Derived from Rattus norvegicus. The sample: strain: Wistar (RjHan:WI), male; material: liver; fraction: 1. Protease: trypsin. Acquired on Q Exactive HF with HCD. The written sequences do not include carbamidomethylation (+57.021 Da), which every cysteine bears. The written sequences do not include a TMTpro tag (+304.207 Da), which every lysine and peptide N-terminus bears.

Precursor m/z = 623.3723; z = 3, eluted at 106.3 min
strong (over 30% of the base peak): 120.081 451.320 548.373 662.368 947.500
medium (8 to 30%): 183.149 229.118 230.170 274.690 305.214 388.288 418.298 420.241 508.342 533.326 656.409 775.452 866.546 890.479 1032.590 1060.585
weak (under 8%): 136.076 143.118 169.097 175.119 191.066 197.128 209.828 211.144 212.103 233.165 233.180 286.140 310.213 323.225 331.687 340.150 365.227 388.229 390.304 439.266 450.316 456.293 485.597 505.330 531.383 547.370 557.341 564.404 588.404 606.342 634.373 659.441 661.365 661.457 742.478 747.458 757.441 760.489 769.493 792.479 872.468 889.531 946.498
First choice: DIELDGLFIPK
Conf.: secure, 99%
Modifications: only the fixed ones
Theoretical neutral mass: 1867.0952 Da
Bonds covered: 10 of 10
Protein match: Cytochrome P450 3A2 (Cyp3a2, P05183)
Species: Rattus norvegicus
Precursor neutral mass: 1867.095 Da
Order taken from the database: none
Interpreted peaks:
mz,ion
451.320,y1
548.373,y2
274.690,y2(2+)
661.457,y3
420.241,b1
533.326,b2
662.368,b3
775.452,b4
890.479,b5
947.500,b6
1060.585,b7
757.441,b4-18
872.468,b5-18
505.330,a2
634.373,a3
747.458,a4
1032.590,a7
183.149,IP-28 internal
211.144,IP internal
229.118,LD internal
286.140,LDG internal
120.081,imm. F
305.214,tag ion